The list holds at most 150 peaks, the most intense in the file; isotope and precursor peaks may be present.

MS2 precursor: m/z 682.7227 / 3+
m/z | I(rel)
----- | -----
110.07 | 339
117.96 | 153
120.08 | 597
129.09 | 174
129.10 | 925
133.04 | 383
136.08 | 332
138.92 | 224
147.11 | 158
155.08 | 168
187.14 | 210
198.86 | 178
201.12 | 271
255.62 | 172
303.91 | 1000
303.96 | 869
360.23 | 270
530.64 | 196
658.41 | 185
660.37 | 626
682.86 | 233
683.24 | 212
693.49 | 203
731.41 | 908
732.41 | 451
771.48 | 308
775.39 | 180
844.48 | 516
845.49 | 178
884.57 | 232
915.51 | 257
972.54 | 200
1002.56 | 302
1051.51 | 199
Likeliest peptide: KMALLTLLC[Carbamidomethyl]SALASNVNVK
Posterior probability: 0.99
Modifications: carbamidomethylation on C9
Molecular formula: C89H160N24O26S2
Mass error: +4.2 ppm
Matched intensity: 48%
From protein: Telomerase protein component 1 (Tep1, P97499)
Protein positions: 249-267
Neutral mass: 2045.146 Da
Peak assignments: y1-H2O 129.10; immonium C(cam) 133.04; y1 147.11; y3 360.23; b6 658.41; y6 660.37; y7 731.41; y7 isotope 732.41; b7 771.48; y8 844.48; y8 isotope 845.49; b8 884.57; y9 915.51; y10 1002.56

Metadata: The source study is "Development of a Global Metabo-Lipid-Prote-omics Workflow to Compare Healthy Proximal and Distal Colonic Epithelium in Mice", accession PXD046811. The material is from Mus musculus. Sample details: genotype: wild type; health: healthy. Proteolysis: trypsin. Instrument: Q Exactive HF-X; fragmentation: HCD.